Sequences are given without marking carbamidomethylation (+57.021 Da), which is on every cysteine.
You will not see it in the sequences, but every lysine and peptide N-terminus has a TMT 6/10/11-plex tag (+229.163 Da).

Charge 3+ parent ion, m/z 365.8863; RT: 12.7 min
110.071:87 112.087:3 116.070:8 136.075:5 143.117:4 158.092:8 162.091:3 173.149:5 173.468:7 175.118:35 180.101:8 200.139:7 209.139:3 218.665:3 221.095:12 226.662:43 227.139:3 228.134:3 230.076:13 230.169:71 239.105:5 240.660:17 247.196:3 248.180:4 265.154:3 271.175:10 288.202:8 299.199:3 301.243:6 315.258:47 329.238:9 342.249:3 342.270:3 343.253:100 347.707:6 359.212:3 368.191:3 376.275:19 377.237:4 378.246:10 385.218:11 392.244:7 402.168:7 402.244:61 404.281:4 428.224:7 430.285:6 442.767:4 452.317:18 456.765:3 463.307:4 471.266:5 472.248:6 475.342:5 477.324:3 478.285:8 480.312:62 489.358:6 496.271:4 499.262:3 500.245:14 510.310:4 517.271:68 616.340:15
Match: IHVN(+0.98)NLR
Match confidence: 99%
Other candidates: none close
Modified residues: deamidation on N4
Calculated monoisotopic mass: 1094.6399 Da
Intensity explained: 71%
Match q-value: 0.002
Protein: ABC transporter domain-containing protein (CTHT_0043490, G0S8U8)
Residues: 698-704
Taxon: Chaetomium thermophilum
Measured neutral mass: 1094.637 Da
Assignments:
  175.12 y1
  288.20 y2
  402.24 y3
  517.27 y4
  616.34 y5
  343.25 b1
  480.31 b2
  240.66 b2++
  347.71 b4++
  158.09 y1-NH3
  271.18 y2-NH3
  385.22 y3-NH3
  499.26 y4-H2O
  500.25 y4-NH3
  315.26 a1
  452.32 a2
  200.14 NL-CO internal
  228.13 NL internal
  230.08 N(+0.98)N internal
  110.07 imm(H)
  112.09 imm(R-NH3)
  230.17 cleaved tag

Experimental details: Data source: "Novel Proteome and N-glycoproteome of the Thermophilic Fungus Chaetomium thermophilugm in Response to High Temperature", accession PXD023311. The sample was taken from Thermochaetoides thermophila. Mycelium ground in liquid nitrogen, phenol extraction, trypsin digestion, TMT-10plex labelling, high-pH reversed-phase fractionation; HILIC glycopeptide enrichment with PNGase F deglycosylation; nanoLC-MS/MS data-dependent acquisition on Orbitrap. The sample: strain: CGMCC 3.17990; material: mycelium; medium: CCM medium; time: 3 days growth; temperature: 30, 50 and 55 °C mixed in one TMT set; fraction: 5. Proteins were proteolysed with trypsin. Mass spectrometer Q Exactive Plus, fragmentation HCD.